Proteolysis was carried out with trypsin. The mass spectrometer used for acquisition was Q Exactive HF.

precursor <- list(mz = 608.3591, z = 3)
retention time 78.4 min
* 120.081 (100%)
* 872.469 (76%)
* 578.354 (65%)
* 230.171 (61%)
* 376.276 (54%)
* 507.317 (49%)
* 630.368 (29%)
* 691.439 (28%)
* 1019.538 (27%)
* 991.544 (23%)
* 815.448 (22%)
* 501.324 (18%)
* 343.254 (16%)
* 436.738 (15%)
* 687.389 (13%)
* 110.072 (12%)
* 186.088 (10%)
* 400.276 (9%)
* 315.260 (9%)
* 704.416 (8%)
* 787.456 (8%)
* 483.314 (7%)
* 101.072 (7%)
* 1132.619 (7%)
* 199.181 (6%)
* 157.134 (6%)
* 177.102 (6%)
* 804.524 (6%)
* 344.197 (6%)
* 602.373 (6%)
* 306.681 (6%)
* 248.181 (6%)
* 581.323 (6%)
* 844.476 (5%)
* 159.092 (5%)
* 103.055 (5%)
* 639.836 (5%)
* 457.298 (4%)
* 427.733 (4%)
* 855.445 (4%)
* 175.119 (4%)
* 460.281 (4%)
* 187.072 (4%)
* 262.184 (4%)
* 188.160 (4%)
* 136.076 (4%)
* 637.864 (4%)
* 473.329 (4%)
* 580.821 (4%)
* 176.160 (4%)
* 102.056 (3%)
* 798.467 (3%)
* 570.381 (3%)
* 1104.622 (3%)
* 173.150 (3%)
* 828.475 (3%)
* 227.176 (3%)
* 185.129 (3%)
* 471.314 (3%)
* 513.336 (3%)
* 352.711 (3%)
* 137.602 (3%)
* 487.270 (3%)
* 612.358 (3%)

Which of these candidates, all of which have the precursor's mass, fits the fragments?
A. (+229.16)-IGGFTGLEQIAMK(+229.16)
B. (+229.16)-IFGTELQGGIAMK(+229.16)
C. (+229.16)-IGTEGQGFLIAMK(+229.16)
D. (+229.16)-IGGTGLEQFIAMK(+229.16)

Answer: C, (+229.16)-IGTEGQGFLIAMK(+229.16). b and y ions matched: 8 for A, 6 for B, 14 for C and 8 for D.

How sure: 99%
Identified fragments: 101.072 -> imm Q | 102.056 -> imm E | 120.081 -> imm F | 157.134 -> internal IA-CO | 185.129 -> internal IA | 186.088 -> internal GQ | 187.072 -> internal EG | 199.181 -> internal LI-CO | 227.176 -> internal LI | 230.171 -> tag ion | 315.260 -> a1 | 343.254 -> b1 | 376.276 -> y1 | 400.276 -> b2 | 473.329 -> a3 | 483.314 -> b3-H2O | 501.324 -> b3 | 507.317 -> y2 | 578.354 -> y3 | 602.373 -> a4 | 612.358 -> b4-H2O | 630.368 -> b4 | 687.389 -> b5 | 691.439 -> y4 | 787.456 -> a6 | 804.524 -> y5 | 815.448 -> b6 | 844.476 -> a7 | 855.445 -> b7-NH3 | 872.469 -> b7 | 991.544 -> a8 | 1019.538 -> b8 | 1104.622 -> a9 | 1132.619 -> b9